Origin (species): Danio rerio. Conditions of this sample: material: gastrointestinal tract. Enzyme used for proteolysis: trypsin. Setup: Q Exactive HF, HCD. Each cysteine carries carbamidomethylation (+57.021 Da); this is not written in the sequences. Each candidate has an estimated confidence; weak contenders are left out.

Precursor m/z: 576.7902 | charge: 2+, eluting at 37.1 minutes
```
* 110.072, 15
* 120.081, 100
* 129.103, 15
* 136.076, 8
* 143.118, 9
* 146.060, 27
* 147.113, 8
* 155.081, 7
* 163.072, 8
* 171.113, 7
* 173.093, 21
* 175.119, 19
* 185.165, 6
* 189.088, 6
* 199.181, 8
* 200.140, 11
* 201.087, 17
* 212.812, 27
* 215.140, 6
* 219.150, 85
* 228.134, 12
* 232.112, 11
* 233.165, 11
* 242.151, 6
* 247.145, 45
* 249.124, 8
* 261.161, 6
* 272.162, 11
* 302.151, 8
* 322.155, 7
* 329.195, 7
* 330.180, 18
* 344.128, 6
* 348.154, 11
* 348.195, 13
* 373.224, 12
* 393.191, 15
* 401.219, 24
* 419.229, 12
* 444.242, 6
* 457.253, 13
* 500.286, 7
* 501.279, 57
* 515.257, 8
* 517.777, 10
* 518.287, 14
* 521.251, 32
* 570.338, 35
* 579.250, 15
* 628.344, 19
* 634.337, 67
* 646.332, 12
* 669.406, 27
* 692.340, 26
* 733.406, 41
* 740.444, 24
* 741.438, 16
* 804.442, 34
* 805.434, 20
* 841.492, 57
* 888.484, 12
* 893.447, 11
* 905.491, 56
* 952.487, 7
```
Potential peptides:
#1 AEFILEQM(+15.99)R (prob. 99%)
Theoretical neutral mass: 1151.5645 Da
Mass error: +1.2 ppm
Intensity explained: 21%
Cleavages seen: 6 of 8
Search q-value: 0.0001
Protein: 26S proteasome non-ATPase regulatory subunit 12 (psmd12, Q8AW07)
Protein positions: 183-191
Order not fixed by the main ion series: A1-E2, E6-Q7
Fragment ions: 175.119 (y1 +R) | 322.155 (y2 +M(+15.99)) | 579.250 (y4 +EQ) | 692.340 (y5 +L) | 805.434 (y6 +I) | 952.487 (y7 +F) | 201.087 (b2 +AE) | 348.154 (b3 +F) | 515.257 (y4-CH4SO) | 628.344 (y5-CH4SO) | 173.093 (a2) | 120.081 (Imm-F)
Likely co-fragmented peptide: VFTAVLQAM(+15.99)R/2 at m/z 576.32, with 247.145 (b2) | 348.195 (b3) | 393.191 (y3) | 419.229 (b4) | 521.251 (y4) | 634.337 (y5) | 733.406 (y6) | 804.442 (y7) | 905.491 (y8)